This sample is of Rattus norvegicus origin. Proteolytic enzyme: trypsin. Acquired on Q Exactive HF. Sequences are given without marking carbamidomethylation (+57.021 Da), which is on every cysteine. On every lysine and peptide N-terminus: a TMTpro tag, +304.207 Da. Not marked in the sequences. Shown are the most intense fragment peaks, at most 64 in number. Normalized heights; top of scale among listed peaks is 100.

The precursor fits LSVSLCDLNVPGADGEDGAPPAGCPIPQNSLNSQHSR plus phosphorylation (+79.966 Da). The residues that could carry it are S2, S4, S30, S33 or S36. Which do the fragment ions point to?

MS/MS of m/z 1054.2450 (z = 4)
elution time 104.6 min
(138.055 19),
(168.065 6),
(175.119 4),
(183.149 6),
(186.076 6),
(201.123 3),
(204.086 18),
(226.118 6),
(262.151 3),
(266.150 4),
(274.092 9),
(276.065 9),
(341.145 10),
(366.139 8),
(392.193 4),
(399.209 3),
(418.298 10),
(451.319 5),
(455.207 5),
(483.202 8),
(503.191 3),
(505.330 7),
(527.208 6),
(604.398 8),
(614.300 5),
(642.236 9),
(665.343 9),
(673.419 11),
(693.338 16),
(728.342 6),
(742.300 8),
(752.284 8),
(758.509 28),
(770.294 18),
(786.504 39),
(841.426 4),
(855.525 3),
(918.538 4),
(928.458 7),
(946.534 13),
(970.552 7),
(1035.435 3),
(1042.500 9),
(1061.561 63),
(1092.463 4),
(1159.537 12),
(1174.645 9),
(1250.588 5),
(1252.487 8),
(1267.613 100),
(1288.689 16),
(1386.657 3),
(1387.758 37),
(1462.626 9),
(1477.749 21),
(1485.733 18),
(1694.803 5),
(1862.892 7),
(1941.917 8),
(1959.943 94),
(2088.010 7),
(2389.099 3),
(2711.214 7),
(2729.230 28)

The site is S4, and the peptide is written LSVS[Phospho]LCDLNVPGADGEDGAPPAGCPIPQNSLNSQHSR. ion(s): b2 at 505.330 and b3 at 604.398 | fits: S4 | does not fit: S2. y11 at 1267.613, y18 at 1959.943 and y27 at 2729.230 can be matched with the modification on S4, but not with it on S30. S4 fits y11 at 1267.613, y18 at 1959.943 and y27 at 2729.230; the alternative, S33, fails to.

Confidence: 99%
Interpreted peaks:
| m/z | ion |
|---|---|
| 175.119 | y1 |
| 201.123 | internal-SL |
| 226.118 | internal-PQ |
| 262.151 | y2 |
| 266.150 | internal-APP |
| 276.065 | internal-CD |
| 341.145 | internal-PGAD |
| 399.209 | y3 |
| 418.298 | b1 |
| 483.202 | internal-PPAGC |
| 503.191 | internal-CDLN |
| 505.330 | b2 |
| 527.208 | internal-PGADGE |
| 604.398 | b3 |
| 614.300 | y5 |
| 673.419 | b4-98 |
| 728.342 | y6 |
| 786.504 | b5-98 |
| 841.426 | y7 |
| 928.458 | y8 |
| 946.534 | b6-98 |
| 1042.500 | y9 |
| 1061.561 | b7-98 |
| 1159.537 | b7 |
| 1174.645 | b8-98 |
| 1250.588 | y11-17 |
| 1267.613 | y11 |
| 1288.689 | b9-98 |
| 1386.657 | b9 |
| 1387.758 | b10-98 |
| 1477.749 | y13 |
| 1485.733 | b10 |
| 1694.803 | y15 |
| 1862.892 | y17 |
| 1941.917 | y18-18 |
| 1959.943 | y18 |
| 2088.010 | y20 |
| 2389.099 | y23 |
| 2711.214 | y27-18 |
| 2729.230 | y27 |